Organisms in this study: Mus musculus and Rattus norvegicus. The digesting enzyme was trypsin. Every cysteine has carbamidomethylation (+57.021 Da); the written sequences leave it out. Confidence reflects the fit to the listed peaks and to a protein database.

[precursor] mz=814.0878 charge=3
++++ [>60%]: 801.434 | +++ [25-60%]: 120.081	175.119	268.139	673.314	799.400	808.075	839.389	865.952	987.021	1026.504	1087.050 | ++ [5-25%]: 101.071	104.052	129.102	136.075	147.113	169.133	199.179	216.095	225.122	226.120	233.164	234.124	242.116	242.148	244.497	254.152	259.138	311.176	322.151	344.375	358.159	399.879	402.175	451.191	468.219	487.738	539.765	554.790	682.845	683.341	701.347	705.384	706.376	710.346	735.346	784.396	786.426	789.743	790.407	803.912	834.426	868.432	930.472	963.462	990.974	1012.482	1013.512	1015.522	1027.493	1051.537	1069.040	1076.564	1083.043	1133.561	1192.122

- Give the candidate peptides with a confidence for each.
  (-17.03)-QRAELEELRQQLEESSAALTR
ID confidence: 99%

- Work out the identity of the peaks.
  175.119,y1+ +R
705.384,y7+
834.426,y8+ +E
963.462,y9+ +E
1076.564,y10+ +L
801.434,y14++
865.952,y15++ +E
930.472,y16++ +E
987.021,y17++ +L
1051.537,y18++ +E
1087.050,y19++ +A
268.139,b2+ +(-17.03)-QR
468.219,b4+ +AE
710.346,b6+ +LE
839.389,b7+ +E
554.790,b9++ +LR
682.845,b11++ +QQ
803.912,b13++ +LE
868.432,b14++ +E
990.974,b17++ +SSA
1026.504,b18++ +A
1083.043,b19++ +L
1133.561,b20++ +T
259.138,y2-NH3+
322.151,b3-NH3+
451.191,b4-NH3+
808.075,precursor-H2O+++
242.148,internal QL
101.071,Q immonium
683.341,b11++ 13C
706.376,y7+ 13C

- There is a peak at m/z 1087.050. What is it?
  The peak at m/z 1087.050 belongs to y19++, i.e. the last 19 residues (AELEELRQQLEESSAALTR), charge 2+.

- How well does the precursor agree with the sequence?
  Compared with the calculated m/z (814.0857), the error amounts to +2.5 ppm.

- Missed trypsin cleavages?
  Cleavage did not occur after R2 and R9; the total is 2.